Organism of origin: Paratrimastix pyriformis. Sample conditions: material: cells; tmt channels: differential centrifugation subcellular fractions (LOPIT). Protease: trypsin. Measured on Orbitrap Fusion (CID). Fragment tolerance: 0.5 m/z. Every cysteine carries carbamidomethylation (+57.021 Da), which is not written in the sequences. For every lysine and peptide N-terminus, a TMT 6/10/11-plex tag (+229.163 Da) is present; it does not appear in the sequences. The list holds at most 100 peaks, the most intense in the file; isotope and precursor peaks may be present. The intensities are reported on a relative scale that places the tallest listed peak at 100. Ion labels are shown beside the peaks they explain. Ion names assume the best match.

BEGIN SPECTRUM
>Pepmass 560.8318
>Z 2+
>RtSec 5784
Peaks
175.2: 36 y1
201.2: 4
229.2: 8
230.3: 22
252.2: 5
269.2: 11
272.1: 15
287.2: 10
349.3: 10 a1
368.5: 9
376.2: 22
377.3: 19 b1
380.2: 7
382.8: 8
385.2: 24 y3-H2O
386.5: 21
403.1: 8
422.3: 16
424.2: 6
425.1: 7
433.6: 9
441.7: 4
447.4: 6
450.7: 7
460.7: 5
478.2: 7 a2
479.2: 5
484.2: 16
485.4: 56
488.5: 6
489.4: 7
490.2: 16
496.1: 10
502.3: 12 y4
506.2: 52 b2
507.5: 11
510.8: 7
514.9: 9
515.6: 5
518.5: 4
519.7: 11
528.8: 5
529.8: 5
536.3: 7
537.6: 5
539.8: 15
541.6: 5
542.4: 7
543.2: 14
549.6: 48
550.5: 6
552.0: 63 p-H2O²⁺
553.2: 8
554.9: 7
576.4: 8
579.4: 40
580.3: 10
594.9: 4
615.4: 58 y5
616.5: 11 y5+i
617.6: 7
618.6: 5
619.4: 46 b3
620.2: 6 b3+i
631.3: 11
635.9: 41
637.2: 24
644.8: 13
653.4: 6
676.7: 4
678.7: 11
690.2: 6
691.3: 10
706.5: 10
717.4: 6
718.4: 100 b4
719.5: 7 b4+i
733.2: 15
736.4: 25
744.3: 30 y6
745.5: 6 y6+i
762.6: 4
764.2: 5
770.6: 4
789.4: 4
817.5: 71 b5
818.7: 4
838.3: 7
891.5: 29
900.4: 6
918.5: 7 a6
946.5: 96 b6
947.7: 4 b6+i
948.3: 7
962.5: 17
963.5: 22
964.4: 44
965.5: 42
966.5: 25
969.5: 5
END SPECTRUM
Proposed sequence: FEIVVER (0.99)
Precursor error: -0.0 ppm; Backbone bonds with an ion: 6 of 6; From protein: AP-3 complex subunit beta (PAPYR_3863, A0ABQ8URH9); Residues: 923-929; Residues the ladder does not order: none